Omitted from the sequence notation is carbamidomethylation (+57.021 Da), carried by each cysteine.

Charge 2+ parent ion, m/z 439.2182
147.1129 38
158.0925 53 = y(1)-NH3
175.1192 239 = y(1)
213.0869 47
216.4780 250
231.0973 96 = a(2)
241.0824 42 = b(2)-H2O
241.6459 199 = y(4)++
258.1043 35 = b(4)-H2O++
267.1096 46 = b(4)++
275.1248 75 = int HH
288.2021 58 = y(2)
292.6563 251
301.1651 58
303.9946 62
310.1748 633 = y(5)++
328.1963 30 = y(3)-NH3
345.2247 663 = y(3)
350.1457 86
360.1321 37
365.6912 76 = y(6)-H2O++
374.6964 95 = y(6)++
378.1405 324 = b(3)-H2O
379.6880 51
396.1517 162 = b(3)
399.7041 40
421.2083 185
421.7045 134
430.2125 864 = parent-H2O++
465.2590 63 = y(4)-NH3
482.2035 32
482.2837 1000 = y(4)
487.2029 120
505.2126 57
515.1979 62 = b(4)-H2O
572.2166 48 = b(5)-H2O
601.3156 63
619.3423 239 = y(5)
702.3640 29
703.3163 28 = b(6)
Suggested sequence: EEHHGIR [confident]
Formula: C36H56N14O12; Calculated monoisotopic mass: 876.4202 Da; Backbone bonds with an ion: 6 of 6; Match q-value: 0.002; Organism: Bos taurus; Observed mass: 876.422 Da; Peptide ends: one end was not made by the enzyme; Residues the ladder does not order: none

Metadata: This sample is of Bos taurus origin. Experimental condition: material: testes parenchyma. The digesting enzyme was trypsin. Instrument: Q Exactive; fragmentation: HCD.